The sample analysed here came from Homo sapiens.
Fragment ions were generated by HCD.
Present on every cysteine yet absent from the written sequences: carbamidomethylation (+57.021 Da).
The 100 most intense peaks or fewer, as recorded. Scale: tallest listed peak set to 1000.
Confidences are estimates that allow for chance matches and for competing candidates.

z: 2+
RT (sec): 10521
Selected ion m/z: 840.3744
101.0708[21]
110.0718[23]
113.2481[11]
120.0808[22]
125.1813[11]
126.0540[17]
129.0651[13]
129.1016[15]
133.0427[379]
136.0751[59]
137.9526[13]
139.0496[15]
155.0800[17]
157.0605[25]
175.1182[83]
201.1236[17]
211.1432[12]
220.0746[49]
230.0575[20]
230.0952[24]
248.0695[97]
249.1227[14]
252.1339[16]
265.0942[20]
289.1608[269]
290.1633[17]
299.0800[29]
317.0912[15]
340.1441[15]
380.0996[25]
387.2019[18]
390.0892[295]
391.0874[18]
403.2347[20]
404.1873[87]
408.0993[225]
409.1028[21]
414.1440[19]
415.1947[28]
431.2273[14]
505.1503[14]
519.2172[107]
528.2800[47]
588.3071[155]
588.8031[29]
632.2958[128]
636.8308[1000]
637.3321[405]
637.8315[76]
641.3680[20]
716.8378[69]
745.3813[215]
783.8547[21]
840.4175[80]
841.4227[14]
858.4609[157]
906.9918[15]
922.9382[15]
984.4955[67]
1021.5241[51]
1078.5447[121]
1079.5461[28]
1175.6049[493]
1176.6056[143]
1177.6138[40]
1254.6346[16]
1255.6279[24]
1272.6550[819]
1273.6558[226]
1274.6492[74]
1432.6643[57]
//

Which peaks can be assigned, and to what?
636.8308 y_11^2+
1272.6550 y_11
1175.6049 y_10
637.3321 y_11^2+ 13C
133.0427 a_1
390.0892 b_3-H2O
289.1608 y_2
1273.6558 y_11 13C
408.0993 b_3
745.3813 y_6
858.4609 y_7
588.3071 y_10^2+
1176.6056 y_10 13C
632.2958 y_5
1078.5447 y_9
519.2172 y_4
248.0695 b_2
404.1873 y_3
175.1182 y_1
637.8315 y_11^2+ 13C2
1274.6492 y_11 13C2
716.8378 y_12^2+
136.0751 imm Y
1432.6643 y_12
1021.5241 y_8
220.0746 a_2
528.2800 internal-PPGYI
1177.6138 y_10 13C2
588.8031 y_10^2+ 13C
415.1947 internal-PPGY
1079.5461 y_9 13C
380.0996 a_3
1255.6279 y_11-NH3
409.1028 b_3 13C
641.3680 internal-PPGYIL
230.0575 b_2-H2O
155.0800 internal-PG
290.1633 y_2 13C
252.1339 internal-PPG
1254.6346 y_11-H2O
431.2273 internal-PGYI
505.1503 b_4

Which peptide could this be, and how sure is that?
CSCPPGYILLDDNR (probable)

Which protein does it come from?
Fibulin-5 (FBLN5, Q9UBX5), residues 271 to 284.

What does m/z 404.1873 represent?
Identity of m/z 404.1873: y_3 - the last 3 residues (DNR), charge 1+.

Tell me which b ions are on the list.
b2, b3 and b4.

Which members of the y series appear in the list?
y1, y2, y3, y4, y5, y6, y7, y8, y9, y10, y11 and y12.